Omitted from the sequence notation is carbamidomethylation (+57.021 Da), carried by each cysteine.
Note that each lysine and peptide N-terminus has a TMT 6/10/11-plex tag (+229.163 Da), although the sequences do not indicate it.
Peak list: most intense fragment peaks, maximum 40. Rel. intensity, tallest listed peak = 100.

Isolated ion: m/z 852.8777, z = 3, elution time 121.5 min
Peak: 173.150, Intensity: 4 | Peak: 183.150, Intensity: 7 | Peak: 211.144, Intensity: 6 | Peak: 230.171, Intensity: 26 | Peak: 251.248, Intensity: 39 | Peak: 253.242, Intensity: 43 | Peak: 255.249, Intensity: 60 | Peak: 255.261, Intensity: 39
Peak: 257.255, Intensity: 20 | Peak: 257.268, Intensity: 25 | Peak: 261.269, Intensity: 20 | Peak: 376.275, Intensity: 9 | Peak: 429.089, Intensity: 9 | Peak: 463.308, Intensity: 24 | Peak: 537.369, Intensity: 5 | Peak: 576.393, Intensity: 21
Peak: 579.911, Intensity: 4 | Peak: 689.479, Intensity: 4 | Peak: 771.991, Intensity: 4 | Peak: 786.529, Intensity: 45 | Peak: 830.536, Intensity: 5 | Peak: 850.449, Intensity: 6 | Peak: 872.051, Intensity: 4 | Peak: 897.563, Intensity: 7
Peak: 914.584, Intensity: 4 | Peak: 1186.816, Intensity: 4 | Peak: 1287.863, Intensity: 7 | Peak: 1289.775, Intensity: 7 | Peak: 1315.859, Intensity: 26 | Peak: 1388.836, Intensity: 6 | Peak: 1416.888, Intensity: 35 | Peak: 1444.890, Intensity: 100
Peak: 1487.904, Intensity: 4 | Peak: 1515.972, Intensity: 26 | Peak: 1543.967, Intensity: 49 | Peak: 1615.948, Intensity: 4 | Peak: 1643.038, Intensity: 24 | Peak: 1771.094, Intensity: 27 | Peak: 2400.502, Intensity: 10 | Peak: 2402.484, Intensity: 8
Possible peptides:
1) KKELEEVVQPIISK - confident
Modifications: only the fixed ones
Share of listed intensity explained: 54%
Backbone bonds with an ion: 11 of 13
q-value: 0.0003
Protein: Endoplasmic reticulum chaperone BIP (A0A3Q2EDD4)
Location: 618-631
Species: Cyprinodon variegatus
Precursor neutral mass: 2555.611 Da
Order not fixed by the main ion series: K1-E3
Peak assignments: internal PI-CO (183.150); internal PI (211.144); tag ion (230.171); y1 (376.275); y2 (463.308); b3++ (537.369); y3 (576.393); y4 (689.479); y5 (786.529); y6-NH3 (897.563); y6 (914.584); b4 (1186.816); a5 (1287.863); b5 (1315.859); b6 (1444.890); a7 (1515.972); b7 (1543.967); b8 (1643.038); b9 (1771.094)

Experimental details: The sample material stems from Cyprinodon variegatus. Conditions of this sample: run type: fraction series; material: liver; sex: male; TMT mix: 5 ethinyl estradiol 100 ng/L pools and 5 solvent control (DMSO) pools; time: 7 days exposure. The peptides come from proteins digested with trypsin. Instrument | LTQ Orbitrap Elite.